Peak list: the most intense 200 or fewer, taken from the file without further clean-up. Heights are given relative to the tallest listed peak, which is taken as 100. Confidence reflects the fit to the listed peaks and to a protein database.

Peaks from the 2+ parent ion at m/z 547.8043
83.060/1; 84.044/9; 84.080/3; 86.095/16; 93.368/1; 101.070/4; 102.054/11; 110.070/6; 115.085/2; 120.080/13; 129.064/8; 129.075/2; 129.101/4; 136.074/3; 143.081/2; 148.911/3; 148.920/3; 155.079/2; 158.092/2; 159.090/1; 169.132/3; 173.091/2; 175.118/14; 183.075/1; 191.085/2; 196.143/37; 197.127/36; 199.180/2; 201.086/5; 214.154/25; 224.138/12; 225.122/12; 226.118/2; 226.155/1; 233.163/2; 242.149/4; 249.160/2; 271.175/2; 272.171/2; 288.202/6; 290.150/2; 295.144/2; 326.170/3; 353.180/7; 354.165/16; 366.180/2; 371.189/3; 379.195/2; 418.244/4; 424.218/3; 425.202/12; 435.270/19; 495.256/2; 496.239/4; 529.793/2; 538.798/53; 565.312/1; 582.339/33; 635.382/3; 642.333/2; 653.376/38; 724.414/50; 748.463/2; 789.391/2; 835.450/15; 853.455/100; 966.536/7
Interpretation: QIEAAFFIR
How sure: high
Modifications: none | Intensity explained: 79% | Cleavages seen: 8 of 8 | Protein: Arginine decarboxylase (TGME49_280700, A0A125YK43) | Protein positions: 808-816 | Organism: Toxoplasma gondii | Observed mass: 1093.594 Da | Stretches of unproven order: none
Ion assignments: E-H2O immonium at 84.044; L/I immonium at 86.095; a1 at 101.070; E immonium at 102.054; int AA-CO at 115.085; F immonium at 120.080; int AA at 143.081; y1-NH3 at 158.092; int EA-CO at 173.091; y1 at 175.118; int EA-H2O at 183.075; int EA at 201.086; a2 at 214.154; b2-H2O at 224.138; b2-NH3 at 225.122; b2 at 242.149; y2-NH3 at 271.175; y2 at 288.202; int AAF at 290.150; int FF at 295.144; b3-H2O at 353.180; b3-NH3 at 354.165; int AFF at 366.180; b3 at 371.189; y3-NH3 at 418.244; b4-H2O at 424.218; b4-NH3 at 425.202; y3 at 435.270; b5-H2O at 495.256; b5-NH3 at 496.239; precursor-H2O++ at 538.798; y4-NH3 at 565.312; y4 at 582.339; y5 at 653.376; y6 at 724.414; b7-H2O at 789.391; y7-H2O at 835.450; y7 at 853.455; y8 at 966.536

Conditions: Sample species: Toxoplasma gondii ME49. Experimental condition: strain: ME49; extract: in-gel tryptic digest. Protease: trypsin. Mass spectrometer: Orbitrap Eclipse.